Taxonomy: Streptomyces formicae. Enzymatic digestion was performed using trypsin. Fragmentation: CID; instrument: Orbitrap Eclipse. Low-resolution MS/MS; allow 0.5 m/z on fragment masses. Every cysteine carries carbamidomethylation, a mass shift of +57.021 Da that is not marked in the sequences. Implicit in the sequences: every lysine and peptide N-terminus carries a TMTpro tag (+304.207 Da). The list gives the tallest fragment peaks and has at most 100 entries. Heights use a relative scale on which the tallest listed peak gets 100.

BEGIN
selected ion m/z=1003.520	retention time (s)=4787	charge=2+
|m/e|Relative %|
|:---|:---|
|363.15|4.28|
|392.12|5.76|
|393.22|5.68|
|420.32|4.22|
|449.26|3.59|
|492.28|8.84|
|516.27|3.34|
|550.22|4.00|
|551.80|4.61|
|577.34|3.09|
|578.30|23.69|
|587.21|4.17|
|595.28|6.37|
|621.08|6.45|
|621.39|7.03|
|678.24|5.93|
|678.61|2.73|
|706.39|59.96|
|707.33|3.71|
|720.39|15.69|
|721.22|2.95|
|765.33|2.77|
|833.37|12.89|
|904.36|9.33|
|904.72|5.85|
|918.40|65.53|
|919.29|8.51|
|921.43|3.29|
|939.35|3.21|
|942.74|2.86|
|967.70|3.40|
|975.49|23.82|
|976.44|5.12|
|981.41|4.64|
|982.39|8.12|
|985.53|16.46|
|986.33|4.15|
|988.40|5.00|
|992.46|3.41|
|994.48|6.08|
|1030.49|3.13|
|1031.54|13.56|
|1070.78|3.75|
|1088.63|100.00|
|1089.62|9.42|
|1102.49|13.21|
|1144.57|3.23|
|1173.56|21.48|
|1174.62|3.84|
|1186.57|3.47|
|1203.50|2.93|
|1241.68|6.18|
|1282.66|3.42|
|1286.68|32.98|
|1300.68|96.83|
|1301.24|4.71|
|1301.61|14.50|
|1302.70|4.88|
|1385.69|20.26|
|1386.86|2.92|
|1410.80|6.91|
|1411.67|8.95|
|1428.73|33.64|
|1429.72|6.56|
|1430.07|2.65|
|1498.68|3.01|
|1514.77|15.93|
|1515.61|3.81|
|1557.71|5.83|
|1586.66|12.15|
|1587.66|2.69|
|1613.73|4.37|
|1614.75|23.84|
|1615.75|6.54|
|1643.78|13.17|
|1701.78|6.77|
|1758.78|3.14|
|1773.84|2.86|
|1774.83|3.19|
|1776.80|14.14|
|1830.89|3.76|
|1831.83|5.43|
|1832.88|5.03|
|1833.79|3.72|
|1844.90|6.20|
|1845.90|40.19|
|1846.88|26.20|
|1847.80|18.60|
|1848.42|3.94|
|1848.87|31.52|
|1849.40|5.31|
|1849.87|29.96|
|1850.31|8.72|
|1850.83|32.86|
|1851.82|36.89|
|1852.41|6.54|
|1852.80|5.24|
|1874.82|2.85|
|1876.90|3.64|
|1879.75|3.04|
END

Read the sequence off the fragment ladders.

For precursor m/z 1003.520 and charge 2+: neutral mass 2005.025 Da.

The y series is read from the C-terminus and starts from water plus a proton (19.018):
y ion 363.15: +344.13 = residues left unassigned
y ion 492.28: +129.13 = E
y ion 621.39: +129.11 = E
y ion 720.39: +99.00 = V
y ion 833.37: +112.98 = L/I
y ion 904.36: +70.99 = A
y ion 975.49: +71.13 = A
y ion 1088.63: +113.14 = L/I
y ion 1300.68: +212.05 = perhaps D + P, or L/I + V (order unknown)
y ion 1428.73: +128.05 = Q
y ion 1557.71: +128.98 = E
y ion 1614.75: +57.04 = G
The gap from the last y ion to the whole peptide (MH+) is 391.28, which corresponds to S with the terminal +304.21

b fragments, read from the N-terminus, starting with one proton (1.007):
b1 392.12: +391.11 = S with the terminal +304.21
b2 449.26: +57.14 = G
b3 578.30: +129.04 = E
b4 706.39: +128.09 = Q
b6 918.40: +212.01 = perhaps D + P, or L/I + V (order unknown)
b7 1031.54: +113.14 = L/I
b8 1102.49: +70.95 = A
b9 1173.56: +71.07 = A
b10 1286.68: +113.12 = L/I
b11 1385.69: +99.01 = V
b12 1514.77: +129.08 = E
b13 1643.78: +129.01 = E
b15 1831.83: +188.05 = perhaps G + M, or S + T (order unknown)
MH+ less water exceeds the last b ion by 156.19, corresponding to R

Together the steps give SGEQ(212.01 Da)LAALVEE(188.05 Da)R, with each open stretch written as its mass. Leu and Ile weigh the same, so both are written L.

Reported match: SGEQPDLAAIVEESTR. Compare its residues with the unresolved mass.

The gap of 212.01 is PD, calculated 212.080.
The gap of 188.05 is ST, calculated 188.080.
Its calculated mass is 2005.029 Da, and the precursor gives 2005.025.

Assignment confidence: very high
Matched peaks:
- y3, 363.15
- y4, 492.28
- y5, 621.39
- y6, 720.39
- y7, 833.37
- y8, 904.36
- y9, 975.49
- y10, 1088.63
- y12, 1300.68
- y13, 1428.73
- y14, 1557.71
- y15, 1614.75
- b1, 392.12
- b2, 449.26
- b3, 578.30
- b4, 706.39
- b6, 918.40
- b7, 1031.54
- b8, 1102.49
- b9, 1173.56
- b10, 1286.68
- b11, 1385.69
- b12, 1514.77
- b13, 1643.78
- b15, 1831.83
- y11-NH3, 1186.57
- y12-H2O, 1282.66
- y13-H2O, 1410.80
- y13-NH3, 1411.67
- a3, 550.22
- p-H2O²⁺, 994.48
- b4 13C, 707.33
- y6 13C, 721.22
- b6 13C, 919.29
- y9 13C, 976.44
- y10 13C, 1089.62
- b9 13C, 1174.62
- b11 13C, 1386.86
- y13 13C, 1429.72
- b12 13C, 1515.61
- y15 13C, 1615.75
- b15 13C, 1832.88